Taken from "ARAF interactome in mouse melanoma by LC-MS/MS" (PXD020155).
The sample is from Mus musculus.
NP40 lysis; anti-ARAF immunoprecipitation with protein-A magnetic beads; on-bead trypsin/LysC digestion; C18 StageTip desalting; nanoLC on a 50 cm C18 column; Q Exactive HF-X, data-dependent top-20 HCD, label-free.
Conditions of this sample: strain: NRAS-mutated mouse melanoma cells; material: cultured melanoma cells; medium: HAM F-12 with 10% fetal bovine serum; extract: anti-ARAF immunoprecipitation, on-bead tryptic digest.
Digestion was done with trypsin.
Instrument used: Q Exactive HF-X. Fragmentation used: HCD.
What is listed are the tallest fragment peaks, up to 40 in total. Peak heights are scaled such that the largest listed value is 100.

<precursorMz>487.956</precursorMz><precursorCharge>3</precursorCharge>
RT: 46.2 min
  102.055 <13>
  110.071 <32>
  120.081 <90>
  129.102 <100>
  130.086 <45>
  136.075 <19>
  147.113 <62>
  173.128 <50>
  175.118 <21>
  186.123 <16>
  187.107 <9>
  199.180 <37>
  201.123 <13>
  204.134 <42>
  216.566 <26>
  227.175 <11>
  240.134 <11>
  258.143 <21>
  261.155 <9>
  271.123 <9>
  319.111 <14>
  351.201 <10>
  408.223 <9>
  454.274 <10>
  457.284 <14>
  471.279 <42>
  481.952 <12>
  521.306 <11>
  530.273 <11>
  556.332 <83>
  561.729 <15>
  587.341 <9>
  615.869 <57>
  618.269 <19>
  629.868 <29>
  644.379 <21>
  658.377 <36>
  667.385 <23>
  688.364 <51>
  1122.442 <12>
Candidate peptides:
  LRRVSLSEIGFGK: 90%
Elemental formula: C65H112N20O18 | Calculated monoisotopic mass: 1460.8463 Da | Intensity explained: 61% | Bonds covered: 5 of 12 | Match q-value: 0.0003 | Protein match: Cyclin-dependent kinase 16 (Cdk16, Q04735) | Taxon: Mus musculus | Order not fixed by the main ion series: L1-E8
Explained peaks:
  102.055 <13> [imm. E]
  110.071 <32> [?]
  120.081 <90> [imm. F]
  129.102 <100> [y1-H2O]
  130.086 <45> [y1-NH3]
  136.075 <19> [?]
  147.113 <62> [y1]
  173.128 <50> [internal-SL-CO]
  175.118 <21> [?]
  186.123 <16> [y2-H2O]
  187.107 <9> [y2-NH3]
  199.180 <37> [?]
  201.123 <13> [internal-SL]
  204.134 <42> [y2]
  216.566 <26> [?]
  227.175 <11> [?]
  240.134 <11> [?]
  258.143 <21> [?]
  261.155 <9> [y5^2]
  271.123 <9> [?]
  319.111 <14> [?]
  351.201 <10> [y3]
  408.223 <9> [y4]
  454.274 <10> [?]
  457.284 <14> [?]
  471.279 <42> [b8^2]
  481.952 <12> [parent-H2O^3]
  521.306 <11> [y5]
  530.273 <11> [?]
  556.332 <83> [b10^2]
  561.729 <15> [?]
  587.341 <9> [?]
  615.869 <57> [?]
  618.269 <19> [?]
  629.868 <29> [b11^2]
  644.379 <21> [?]
  658.377 <36> [b12^2]
  667.385 <23> [?]
  688.364 <51> [?]
  1122.442 <12> [?]